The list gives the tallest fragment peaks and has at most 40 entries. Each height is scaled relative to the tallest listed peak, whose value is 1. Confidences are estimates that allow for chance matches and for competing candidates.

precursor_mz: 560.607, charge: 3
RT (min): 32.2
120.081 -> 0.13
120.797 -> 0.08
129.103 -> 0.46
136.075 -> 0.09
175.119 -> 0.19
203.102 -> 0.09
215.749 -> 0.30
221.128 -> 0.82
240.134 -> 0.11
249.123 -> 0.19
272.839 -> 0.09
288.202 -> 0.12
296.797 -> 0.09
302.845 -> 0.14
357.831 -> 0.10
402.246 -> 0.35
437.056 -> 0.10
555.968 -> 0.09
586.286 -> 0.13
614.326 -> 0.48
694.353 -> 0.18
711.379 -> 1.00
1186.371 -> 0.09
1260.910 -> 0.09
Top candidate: TFEKSSM[Oxidation]AAPPDNLR
Certainty: 90%
Lower-ranked matches: -
PTMs: oxidation on M7
Bond coverage: 6 of 14
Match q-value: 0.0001
Observed mass: 1678.799 Da
Termini: one end was not made by the enzyme
Order not shown by the fragments: T1-F2, E3-A9, P11-D12
Peaks accounted for: y1 +R at 175.119, y2 +L at 288.202, y3 +N at 402.246, y5 +PD at 614.326, y6 +P at 711.379, b2 +TF at 249.123, y6-NH3 at 694.353, a2 at 221.128, internal-AAP at 240.134, immonium F at 120.081

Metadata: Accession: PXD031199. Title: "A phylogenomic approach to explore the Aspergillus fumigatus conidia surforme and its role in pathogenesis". The sample: material: conidial surface peptides (trypsin shaving); medium: potato dextrose agar. Proteins were digested with trypsin. The mass spectrometer was Q Exactive HF.